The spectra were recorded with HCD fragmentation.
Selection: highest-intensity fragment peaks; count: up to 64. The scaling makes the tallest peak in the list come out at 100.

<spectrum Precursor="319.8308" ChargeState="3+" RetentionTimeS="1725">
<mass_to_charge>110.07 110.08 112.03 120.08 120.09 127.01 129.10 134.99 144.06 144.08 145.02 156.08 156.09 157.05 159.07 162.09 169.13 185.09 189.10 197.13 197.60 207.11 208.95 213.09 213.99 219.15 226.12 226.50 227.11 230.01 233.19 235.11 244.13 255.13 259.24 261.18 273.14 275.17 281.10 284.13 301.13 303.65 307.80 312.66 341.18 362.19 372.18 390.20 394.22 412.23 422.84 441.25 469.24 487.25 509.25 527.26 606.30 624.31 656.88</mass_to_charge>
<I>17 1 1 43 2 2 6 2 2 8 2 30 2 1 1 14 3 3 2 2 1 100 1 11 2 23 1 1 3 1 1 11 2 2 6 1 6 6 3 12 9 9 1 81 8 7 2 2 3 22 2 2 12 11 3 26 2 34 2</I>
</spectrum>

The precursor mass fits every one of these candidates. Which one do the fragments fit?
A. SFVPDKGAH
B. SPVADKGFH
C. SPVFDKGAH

Answer: A
Matches among the b and y ions: 9 for A, 2 for B and 6 for C.

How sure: almost certain
Marked peaks: 156.08 is y1, 227.11 is y2, 284.13 is y3, 412.23 is y4, 527.26 is y5, 624.31 is y6, 312.66 is y6++, 362.19 is y7++, 235.11 is b2, 394.22 is y4-H2O, 509.25 is y5-H2O, 255.13 is y5-H2O++, 606.30 is y6-H2O, 303.65 is y6-H2O++, 207.11 is a2, 169.13 is internal VP-CO, 185.09 is internal PD-CO, 197.13 is internal VP, 213.09 is internal PD, 244.13 is internal DK, 341.18 is internal PDK, 372.18 is internal DKGA, 469.24 is internal PDKGA, 110.07 is H immonium, 120.08 is F immonium